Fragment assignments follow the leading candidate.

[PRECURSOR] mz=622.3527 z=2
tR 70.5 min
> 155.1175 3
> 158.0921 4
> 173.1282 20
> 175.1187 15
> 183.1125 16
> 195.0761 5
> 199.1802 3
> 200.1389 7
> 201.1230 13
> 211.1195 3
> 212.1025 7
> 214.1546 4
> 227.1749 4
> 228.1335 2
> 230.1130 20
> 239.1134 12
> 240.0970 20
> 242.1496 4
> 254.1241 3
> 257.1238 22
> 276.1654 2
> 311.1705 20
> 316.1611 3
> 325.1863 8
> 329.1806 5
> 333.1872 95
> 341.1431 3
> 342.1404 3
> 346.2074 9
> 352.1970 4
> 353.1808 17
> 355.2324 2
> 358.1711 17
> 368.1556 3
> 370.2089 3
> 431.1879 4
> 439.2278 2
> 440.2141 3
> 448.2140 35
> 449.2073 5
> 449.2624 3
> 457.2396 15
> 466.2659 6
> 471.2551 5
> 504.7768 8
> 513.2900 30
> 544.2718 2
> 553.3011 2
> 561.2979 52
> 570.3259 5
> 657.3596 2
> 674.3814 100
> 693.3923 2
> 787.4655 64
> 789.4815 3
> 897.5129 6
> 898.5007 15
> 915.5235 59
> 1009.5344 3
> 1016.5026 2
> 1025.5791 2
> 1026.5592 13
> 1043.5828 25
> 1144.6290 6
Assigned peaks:
- 674.3814: y6+
- 333.1872: y3+
- 787.4655: y7+
- 915.5235: y8+
- 561.2979: y5+
- 448.2140: y4+
- 513.2900: y9-H2O++
- 1043.5828: y9+
- 257.1238: int. QQ
- 173.1282: a2+
- 230.1130: int. TQ
- 311.1705: b3-H2O+
- 358.1711: int. TQQ
- 183.1125: b2-H2O+
- 898.5007: y8-NH3+
- 457.2396: b4+
- 175.1187: y1+
- 1026.5592: y9-NH3+
- 201.1230: b2+
- 212.1025: int. TQ-H2O
- 897.5129: y8-H2O+
- 1144.6290: y10+
- 471.2551: int. TQQI
- 329.1806: b3+
- 570.3259: b5+
- 242.1496: int. QI
- 158.0921: y1-NH3+
- 431.1879: y4-NH3+
- 227.1749: int. IL
- 214.1546: int. QI-CO
- 316.1611: y3-NH3+
- 370.2089: int. QQI
- 199.1802: int. IL-CO
- 449.2624: y8-H2O++
- 440.2141: b4-NH3+
- 657.3596: y6-NH3+
- 544.2718: y5-NH3+
- 1025.5791: y9-H2O+
- 355.2324: int. QIL
- 439.2278: b4-H2O+
- 276.1654: y2+
- 553.3011: b5-NH3+
Sequences that fit:
#1 VTQQILLDGTR, confident, 99%
Mods: none
Formula: C53H94N16O18
Monoisotopic mass: 1242.6932 Da
Precursor mass error: -1.9 ppm
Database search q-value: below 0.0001
Protein match: Carboxyvinyl-carboxyphosphonate phosphorylmutase (SPO1085, Q5LUG9)
Residues: 232-242
Species: Ruegeria pomeroyi
Measured neutral mass: 1242.691 Da
Order not shown by the fragments: none

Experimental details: The study's record names Alteromonas macleodii and Ruegeria pomeroyi DSS-3. Recorded for this sample: strain: DSS-3; material: cells; medium: acetate. Digest: trypsin. Measurements were performed with Orbitrap Fusion as the instrument.